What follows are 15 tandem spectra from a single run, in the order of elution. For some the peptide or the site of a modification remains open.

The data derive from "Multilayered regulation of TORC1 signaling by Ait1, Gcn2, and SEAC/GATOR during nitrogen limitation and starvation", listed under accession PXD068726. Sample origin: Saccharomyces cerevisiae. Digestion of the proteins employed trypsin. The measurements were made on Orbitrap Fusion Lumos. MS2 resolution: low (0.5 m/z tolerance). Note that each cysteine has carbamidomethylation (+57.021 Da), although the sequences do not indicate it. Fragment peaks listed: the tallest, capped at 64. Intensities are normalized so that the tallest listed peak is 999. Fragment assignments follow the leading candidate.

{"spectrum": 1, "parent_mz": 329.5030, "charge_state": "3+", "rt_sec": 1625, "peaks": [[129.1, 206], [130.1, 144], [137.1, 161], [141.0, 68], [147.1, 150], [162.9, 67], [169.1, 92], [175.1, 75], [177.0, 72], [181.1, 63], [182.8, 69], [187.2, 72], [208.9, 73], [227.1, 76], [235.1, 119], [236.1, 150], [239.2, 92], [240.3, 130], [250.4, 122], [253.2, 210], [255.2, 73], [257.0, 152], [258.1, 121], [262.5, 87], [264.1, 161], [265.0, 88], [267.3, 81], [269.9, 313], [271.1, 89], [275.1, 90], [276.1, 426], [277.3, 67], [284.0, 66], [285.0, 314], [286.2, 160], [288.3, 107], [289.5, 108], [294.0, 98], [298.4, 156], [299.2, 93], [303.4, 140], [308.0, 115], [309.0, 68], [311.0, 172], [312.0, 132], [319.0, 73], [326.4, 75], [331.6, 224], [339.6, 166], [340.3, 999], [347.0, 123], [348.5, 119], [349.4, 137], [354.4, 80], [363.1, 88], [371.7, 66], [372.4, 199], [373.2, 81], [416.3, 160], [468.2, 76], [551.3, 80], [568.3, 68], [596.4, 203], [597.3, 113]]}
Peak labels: no assignments
Candidate: no peptide assigned
Precursor neutral mass: 985.487 Da

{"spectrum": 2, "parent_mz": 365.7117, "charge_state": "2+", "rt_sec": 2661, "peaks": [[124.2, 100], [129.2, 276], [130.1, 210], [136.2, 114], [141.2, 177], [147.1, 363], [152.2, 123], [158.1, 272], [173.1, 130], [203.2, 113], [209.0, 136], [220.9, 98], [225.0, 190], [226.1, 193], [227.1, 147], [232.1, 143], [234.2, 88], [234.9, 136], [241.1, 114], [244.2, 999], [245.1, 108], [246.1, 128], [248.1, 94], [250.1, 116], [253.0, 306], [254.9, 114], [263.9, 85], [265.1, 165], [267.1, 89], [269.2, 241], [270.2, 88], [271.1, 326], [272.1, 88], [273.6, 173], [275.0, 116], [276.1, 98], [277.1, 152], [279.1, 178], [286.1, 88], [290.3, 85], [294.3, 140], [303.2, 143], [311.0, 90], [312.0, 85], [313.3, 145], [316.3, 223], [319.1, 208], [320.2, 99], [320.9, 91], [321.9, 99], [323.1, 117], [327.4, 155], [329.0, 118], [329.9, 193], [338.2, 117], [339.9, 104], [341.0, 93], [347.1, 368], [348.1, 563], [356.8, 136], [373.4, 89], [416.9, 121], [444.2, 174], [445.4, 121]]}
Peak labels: 147.1: y1 +K | 244.2: y2 +P | 444.2: y4 +SL | 269.2: b3-H2O | 158.1: a2 | 356.8: p-H2O++
Candidate: NATSLPK (75%); else other (25%)
Precursor neutral mass: 729.409 Da

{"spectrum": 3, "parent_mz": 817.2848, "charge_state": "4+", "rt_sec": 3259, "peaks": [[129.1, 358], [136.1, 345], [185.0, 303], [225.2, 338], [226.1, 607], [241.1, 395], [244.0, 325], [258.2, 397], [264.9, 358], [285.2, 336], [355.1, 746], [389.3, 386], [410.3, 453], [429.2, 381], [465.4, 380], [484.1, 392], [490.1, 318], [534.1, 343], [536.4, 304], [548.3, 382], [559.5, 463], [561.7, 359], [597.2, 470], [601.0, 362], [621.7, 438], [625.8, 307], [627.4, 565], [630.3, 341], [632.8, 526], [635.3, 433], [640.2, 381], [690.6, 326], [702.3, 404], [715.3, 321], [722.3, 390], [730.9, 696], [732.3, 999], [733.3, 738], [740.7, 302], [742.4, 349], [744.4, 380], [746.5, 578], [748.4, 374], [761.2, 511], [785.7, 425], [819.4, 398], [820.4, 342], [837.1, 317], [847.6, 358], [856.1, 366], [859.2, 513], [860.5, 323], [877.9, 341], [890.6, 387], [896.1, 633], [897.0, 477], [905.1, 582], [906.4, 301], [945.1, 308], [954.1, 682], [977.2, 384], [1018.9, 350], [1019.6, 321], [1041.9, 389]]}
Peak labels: 389.3: y3 +NQK | 761.2: y6 +ENE | 859.2: b7 | 136.1: imm Y
Candidate: VYDHNDDGHES(ph)ES(ph)EDDENEEENENQK (60%); else VY(ph)DHNDDGHES(ph)ESEDDENEEENENQK (30%); else VY(ph)DHNDDGHESES(ph)EDDENEEENENQK (10%)
These differ only in where the modification sits.
Precursor neutral mass: 3265.110 Da

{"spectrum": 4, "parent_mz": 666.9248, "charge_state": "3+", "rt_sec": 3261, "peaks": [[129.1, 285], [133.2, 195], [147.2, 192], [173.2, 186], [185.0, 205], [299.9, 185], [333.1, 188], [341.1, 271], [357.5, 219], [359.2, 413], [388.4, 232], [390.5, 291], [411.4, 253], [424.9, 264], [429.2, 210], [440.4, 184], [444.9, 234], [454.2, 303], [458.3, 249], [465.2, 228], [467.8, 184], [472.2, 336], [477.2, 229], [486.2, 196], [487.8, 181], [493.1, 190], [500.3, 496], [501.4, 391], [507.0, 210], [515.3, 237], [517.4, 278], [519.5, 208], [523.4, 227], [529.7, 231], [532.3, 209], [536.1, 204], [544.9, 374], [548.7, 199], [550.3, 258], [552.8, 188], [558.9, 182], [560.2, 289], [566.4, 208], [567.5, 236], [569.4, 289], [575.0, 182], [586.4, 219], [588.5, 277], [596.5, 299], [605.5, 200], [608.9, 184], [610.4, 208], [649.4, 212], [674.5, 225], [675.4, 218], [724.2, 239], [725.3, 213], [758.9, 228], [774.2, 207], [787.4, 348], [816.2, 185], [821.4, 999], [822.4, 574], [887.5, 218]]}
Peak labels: 147.2: y1 +K | 333.1: y3 +GE | 477.2: y5 +SG | 821.4: y8 +PSC | 411.4: y8++ | 467.8: y9++ +L | 500.3: b4 | 359.2: b6++ +CG | 887.5: b8-H2O | 822.4: y8 13C
Candidate: DSCHCGSTCLPSCSGGEK (95%)
Modifications: only the fixed ones | Cleavages seen: 7 of 17 | Precursor neutral mass: 1997.753 Da

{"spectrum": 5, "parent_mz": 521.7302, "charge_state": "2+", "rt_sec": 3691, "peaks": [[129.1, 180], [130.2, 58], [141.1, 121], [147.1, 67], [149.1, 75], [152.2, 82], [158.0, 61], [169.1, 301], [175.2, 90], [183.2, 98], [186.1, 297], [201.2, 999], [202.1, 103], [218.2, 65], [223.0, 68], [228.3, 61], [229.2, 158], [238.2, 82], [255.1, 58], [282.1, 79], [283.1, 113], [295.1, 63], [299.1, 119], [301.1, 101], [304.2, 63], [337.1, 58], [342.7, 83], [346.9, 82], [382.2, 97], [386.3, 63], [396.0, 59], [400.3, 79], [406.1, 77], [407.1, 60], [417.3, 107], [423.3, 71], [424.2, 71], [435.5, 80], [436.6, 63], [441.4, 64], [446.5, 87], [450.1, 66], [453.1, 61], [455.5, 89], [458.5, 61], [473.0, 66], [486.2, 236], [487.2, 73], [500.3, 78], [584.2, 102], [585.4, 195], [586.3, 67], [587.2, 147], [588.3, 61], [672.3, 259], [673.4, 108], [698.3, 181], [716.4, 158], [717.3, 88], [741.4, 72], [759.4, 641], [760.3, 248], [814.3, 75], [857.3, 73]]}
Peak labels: no assignments
Candidate: unidentified
Precursor neutral mass: 1041.446 Da

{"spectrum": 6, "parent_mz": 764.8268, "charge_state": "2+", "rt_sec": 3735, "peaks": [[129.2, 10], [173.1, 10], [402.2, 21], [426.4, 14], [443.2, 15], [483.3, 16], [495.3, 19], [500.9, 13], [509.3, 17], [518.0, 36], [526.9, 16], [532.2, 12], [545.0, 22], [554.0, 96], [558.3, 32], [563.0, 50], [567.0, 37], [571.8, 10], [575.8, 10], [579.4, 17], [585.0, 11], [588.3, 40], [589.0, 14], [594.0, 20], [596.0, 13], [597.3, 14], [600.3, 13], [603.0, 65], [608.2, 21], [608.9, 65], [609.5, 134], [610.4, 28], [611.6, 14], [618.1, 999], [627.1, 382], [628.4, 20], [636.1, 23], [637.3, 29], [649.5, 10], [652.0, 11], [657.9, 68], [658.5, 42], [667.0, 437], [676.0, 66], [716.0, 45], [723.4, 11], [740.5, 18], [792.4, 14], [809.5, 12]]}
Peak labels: no assignments
Candidate: unassigned
Precursor neutral mass: 1527.639 Da

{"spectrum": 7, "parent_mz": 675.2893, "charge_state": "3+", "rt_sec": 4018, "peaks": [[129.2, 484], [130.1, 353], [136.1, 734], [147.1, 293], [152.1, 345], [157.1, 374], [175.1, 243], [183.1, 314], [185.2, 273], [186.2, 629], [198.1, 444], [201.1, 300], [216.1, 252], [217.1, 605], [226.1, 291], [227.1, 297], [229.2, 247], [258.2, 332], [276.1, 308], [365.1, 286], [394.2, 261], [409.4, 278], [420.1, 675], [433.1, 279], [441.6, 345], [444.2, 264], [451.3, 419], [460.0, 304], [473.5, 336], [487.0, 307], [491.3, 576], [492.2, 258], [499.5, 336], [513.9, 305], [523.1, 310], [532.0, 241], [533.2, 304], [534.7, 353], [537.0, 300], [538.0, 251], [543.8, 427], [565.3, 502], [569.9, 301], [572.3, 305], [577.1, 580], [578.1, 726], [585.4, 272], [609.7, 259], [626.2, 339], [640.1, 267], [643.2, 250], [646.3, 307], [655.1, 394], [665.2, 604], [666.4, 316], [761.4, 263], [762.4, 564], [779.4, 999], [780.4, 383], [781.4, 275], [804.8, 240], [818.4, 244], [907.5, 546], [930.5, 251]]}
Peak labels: no assignments
Candidate: unknown
Precursor neutral mass: 2022.846 Da

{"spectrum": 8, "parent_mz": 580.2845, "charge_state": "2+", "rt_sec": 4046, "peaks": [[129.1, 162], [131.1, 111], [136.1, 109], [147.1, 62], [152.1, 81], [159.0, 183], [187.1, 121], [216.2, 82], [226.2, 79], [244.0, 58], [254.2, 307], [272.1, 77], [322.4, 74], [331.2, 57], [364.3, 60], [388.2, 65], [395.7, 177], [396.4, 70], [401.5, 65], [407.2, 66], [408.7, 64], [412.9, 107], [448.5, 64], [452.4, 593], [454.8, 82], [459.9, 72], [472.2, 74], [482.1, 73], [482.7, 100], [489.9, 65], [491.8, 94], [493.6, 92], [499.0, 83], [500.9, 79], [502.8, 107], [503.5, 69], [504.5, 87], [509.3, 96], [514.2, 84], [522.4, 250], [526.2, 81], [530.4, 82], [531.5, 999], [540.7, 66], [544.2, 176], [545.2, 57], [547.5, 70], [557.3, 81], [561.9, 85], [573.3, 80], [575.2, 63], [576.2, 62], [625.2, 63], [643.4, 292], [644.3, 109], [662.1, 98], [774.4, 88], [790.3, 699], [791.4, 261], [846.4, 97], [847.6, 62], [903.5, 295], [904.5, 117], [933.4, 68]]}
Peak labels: no assignments
Candidate: no confident match
Precursor neutral mass: 1158.554 Da

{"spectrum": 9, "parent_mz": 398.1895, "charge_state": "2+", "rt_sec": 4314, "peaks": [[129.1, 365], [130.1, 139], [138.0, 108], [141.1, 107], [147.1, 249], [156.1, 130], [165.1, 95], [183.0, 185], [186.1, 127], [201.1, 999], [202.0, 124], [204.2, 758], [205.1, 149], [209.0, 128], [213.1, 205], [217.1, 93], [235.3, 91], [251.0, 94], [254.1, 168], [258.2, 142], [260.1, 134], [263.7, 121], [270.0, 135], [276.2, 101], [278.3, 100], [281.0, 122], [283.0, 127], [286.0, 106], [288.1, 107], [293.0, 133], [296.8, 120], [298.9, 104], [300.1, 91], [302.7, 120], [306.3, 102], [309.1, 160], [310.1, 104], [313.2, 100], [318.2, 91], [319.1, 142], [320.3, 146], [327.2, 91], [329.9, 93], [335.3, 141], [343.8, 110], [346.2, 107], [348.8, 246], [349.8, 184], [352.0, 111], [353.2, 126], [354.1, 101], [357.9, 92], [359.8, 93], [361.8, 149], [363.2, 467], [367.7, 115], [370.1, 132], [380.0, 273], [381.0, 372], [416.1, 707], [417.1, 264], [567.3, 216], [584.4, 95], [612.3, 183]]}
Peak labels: 147.1: y1 +K | 204.2: y2 +G | 319.1: y3 +D | 416.1: y4 +P | 281.0: b2 +IS(ph) | 380.0: b3 +V | 129.1: y1-H2O | 186.1: y2-H2O | 183.0: b2-H3PO4 | 417.1: y4 13C
Candidate: IS(ph)VPDGK (95%)
Modifications: phosphorylation on S2 | Cleavages seen: 5 of 6 | Precursor neutral mass: 794.364 Da

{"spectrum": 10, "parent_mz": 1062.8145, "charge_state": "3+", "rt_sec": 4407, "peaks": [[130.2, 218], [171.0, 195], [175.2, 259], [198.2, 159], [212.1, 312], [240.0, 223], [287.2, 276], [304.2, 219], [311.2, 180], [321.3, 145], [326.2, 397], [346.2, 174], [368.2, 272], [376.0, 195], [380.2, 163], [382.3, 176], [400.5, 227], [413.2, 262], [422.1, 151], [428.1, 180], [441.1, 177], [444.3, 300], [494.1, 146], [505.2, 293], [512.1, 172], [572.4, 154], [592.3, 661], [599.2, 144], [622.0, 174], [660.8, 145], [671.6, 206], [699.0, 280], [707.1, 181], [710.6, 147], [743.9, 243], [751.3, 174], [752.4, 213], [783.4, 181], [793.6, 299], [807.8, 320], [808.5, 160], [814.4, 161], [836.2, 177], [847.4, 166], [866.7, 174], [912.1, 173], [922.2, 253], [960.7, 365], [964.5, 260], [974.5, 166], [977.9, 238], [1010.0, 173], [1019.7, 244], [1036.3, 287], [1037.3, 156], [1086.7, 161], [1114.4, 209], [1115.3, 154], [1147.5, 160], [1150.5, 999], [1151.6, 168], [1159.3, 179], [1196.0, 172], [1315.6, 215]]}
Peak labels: no assignments
Candidate: unassigned
Precursor neutral mass: 3185.422 Da

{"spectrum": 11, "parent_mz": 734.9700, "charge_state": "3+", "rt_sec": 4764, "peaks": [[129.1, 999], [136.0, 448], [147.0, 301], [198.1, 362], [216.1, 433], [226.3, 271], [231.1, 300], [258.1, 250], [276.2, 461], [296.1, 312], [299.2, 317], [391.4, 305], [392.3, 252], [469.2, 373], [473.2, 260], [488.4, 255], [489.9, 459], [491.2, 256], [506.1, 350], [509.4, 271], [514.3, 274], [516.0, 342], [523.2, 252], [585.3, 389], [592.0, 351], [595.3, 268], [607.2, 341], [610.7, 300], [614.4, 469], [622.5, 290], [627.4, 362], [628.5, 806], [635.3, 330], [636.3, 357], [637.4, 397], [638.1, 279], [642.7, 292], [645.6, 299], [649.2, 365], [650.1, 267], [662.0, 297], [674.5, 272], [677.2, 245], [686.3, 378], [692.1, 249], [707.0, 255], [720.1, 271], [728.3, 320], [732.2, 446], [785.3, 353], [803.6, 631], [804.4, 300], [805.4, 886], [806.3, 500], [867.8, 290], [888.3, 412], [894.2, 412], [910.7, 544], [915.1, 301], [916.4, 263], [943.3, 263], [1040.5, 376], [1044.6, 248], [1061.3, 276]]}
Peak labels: 147.0: y1 +K | 276.2: y2 +E | 391.4: y3 +D | 506.1: y4 +D | 635.3: y5 +E | 915.1: y15++ | 732.2: b6 | 1044.6: b9 +AIQ | 523.2: b9++ | 720.1: b12++ +S(ph)NN | 129.1: y1-H2O | 258.1: y2-H2O | 595.3: y10-H3PO4++ | 473.2: b4-NH3 | 614.4: b11-H3PO4++ | 785.3: b13++ or b7-H2O
Candidate: MKDDLEAIQS(ph)NNEEDDEK (99%)
Modifications: phosphorylation on S10 | Cleavages seen: 9 of 17 | Precursor neutral mass: 2201.888 Da

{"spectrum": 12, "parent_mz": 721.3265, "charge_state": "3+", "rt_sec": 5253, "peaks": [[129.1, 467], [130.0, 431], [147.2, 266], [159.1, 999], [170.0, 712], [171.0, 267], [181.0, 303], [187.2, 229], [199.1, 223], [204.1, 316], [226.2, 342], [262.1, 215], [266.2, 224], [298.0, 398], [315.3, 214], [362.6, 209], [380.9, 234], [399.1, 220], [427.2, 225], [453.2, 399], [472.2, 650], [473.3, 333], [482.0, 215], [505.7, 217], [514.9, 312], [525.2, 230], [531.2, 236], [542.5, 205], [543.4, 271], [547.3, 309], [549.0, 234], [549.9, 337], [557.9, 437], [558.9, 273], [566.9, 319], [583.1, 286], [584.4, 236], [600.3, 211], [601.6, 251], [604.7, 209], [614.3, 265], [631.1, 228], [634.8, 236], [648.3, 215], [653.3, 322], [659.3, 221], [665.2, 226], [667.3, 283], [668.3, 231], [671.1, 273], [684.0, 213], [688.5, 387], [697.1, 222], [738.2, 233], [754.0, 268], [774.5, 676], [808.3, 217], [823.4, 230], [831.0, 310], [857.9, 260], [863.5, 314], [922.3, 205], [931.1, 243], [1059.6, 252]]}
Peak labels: 147.2: y1 +K | 262.1: y2 +D | 472.2: y4 +PI | 634.8: y11++ | 754.0: y14++ +PAA | 315.3: b2 +WQ | 129.1: y1-H2O | 688.5: p-H3PO4+++ | 159.1: imm W
Candidate: WQSSS(ph)PAAHTEGELEPIDK (50%); else WQSS(ph)SPAAHTEGELEPIDK (20%); else WQS(ph)SSPAAHTEGELEPIDK (15%); else other (15%)
These differ only in where the modification sits.
Precursor neutral mass: 2160.958 Da

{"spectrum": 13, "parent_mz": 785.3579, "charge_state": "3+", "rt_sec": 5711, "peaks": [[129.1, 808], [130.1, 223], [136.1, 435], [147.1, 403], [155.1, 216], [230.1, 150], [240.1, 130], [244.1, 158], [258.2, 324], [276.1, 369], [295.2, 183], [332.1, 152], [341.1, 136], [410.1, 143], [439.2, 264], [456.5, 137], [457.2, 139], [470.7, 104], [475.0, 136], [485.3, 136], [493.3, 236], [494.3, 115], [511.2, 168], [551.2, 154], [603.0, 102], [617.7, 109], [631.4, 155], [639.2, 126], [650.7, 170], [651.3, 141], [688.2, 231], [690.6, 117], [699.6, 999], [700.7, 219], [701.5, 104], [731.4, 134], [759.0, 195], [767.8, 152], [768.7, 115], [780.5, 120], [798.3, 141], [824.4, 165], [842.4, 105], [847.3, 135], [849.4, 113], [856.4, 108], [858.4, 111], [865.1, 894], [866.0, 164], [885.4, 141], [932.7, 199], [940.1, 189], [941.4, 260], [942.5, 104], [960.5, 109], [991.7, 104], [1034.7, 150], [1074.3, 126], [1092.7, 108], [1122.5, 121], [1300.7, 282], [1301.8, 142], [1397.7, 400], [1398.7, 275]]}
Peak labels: no assignments
Candidate: no confident match
Precursor neutral mass: 2353.052 Da

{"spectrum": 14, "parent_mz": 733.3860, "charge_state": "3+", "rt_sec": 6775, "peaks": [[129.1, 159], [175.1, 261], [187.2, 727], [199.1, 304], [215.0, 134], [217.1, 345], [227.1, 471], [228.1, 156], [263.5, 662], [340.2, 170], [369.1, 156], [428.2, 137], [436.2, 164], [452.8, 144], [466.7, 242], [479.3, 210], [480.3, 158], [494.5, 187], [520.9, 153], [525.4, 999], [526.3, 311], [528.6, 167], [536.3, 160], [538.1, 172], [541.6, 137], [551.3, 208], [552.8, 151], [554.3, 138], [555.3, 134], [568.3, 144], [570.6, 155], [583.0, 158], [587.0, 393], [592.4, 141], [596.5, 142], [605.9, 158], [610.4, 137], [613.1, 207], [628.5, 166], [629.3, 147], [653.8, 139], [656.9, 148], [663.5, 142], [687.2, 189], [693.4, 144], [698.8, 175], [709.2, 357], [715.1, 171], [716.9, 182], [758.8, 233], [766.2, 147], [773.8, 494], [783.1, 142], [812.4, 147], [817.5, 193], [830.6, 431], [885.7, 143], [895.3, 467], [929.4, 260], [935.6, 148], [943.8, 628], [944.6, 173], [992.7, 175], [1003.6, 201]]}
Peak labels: 175.1: y1 +R | 428.2: y3 +PR | 525.4: y4 +P | 263.5: y4++ | 551.3: y9++ | 587.0: y10++ +A | 758.8: y13++ +TEL | 992.7: y17++ | 554.3: b5 | 538.1: y10-H3PO4++ | 830.6: y15-H3PO4++ | 536.3: b5-H2O | 187.2: a2 | 215.0: b2 or y3++ | 885.7: b17-H3PO4++ or b16++ | 943.8: y16++ or y17-H3PO4++ | 1003.6: y9-H3PO4 or b18-H2O++ | 526.3: y4 13C
Candidate: TLPELETELAPAVQT(ph)PPRR (98%)
Modifications: phosphorylation on T15 | Cleavages seen: 8 of 18 | Precursor neutral mass: 2197.136 Da

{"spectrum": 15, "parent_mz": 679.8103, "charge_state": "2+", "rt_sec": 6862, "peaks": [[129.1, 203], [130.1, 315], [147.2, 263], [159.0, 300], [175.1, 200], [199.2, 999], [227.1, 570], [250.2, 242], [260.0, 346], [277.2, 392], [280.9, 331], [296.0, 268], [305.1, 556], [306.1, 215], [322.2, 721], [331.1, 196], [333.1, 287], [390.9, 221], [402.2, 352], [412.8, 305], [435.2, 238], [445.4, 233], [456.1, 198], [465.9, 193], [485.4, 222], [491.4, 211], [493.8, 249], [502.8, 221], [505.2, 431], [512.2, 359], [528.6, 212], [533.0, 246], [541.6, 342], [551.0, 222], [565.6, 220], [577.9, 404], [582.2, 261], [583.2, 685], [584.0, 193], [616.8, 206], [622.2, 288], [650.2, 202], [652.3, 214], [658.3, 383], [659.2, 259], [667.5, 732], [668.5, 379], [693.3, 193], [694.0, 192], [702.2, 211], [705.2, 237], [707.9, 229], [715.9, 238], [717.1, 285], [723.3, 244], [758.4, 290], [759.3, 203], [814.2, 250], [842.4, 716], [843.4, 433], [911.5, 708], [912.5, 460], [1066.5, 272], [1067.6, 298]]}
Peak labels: no assignments
Candidate: no peptide assigned
Precursor neutral mass: 1357.606 Da